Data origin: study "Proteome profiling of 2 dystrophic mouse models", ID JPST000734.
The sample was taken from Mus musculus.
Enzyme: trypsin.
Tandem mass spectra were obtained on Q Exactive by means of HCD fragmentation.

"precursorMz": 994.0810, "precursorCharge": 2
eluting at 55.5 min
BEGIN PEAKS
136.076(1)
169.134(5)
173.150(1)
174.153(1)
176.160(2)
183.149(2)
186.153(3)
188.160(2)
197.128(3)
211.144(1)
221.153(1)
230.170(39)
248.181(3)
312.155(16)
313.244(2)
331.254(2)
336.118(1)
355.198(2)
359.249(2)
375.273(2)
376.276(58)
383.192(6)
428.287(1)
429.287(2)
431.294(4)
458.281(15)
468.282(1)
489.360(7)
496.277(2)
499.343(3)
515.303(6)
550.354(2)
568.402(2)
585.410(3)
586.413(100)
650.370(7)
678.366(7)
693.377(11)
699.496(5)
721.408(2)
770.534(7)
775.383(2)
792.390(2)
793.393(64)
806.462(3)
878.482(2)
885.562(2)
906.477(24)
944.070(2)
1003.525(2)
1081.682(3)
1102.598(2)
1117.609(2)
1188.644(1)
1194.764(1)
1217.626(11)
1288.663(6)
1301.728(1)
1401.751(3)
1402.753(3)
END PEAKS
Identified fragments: 376.28 y1, 489.36 y2, 586.41 y3, 699.50 y4, 770.53 y5, 885.56 y6, 1081.68 y8, 1194.76 y9, 458.28 b1, 515.30 b2, 678.37 b3, 793.39 b4, 906.48 b5, 1003.53 b6, 1102.60 b7, 1217.63 b8, 1288.66 b9, 1401.75 b10, 359.25 y1-NH3, 568.40 y3-H2O, 775.38 b4-H2O, 650.37 a3, 878.48 a5, 169.13 internal-PV-CO, 183.15 internal-LP-CO, 197.13 internal-PV, 211.14 internal-LP, 312.16 internal-PVD, 336.12 internal-GYD, 383.19 internal-PVDA, 496.28 internal-PVDAI, 136.08 immonium Y, 230.17 tag ion, 1402.75 b10 iso1
Peptide call: (+229.16)-K(+100.02)GYDLPVDAIPIK(+229.16)
Confidence: 0.90
Modifications: a TMT 6/10/11-plex tag on the N-terminus, succinylation on K1 and a TMT 6/10/11-plex tag on K13
Elemental formula: C87[13C]8H153N17[15N]2O26
Calculated mass: 1986.1443 Da
Matched intensity: 87%
Backbone bonds with an ion: 12 of 12
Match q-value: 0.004
Organism: Mus musculus
Neutral mass: 1986.147 Da
Residues the ladder does not order: none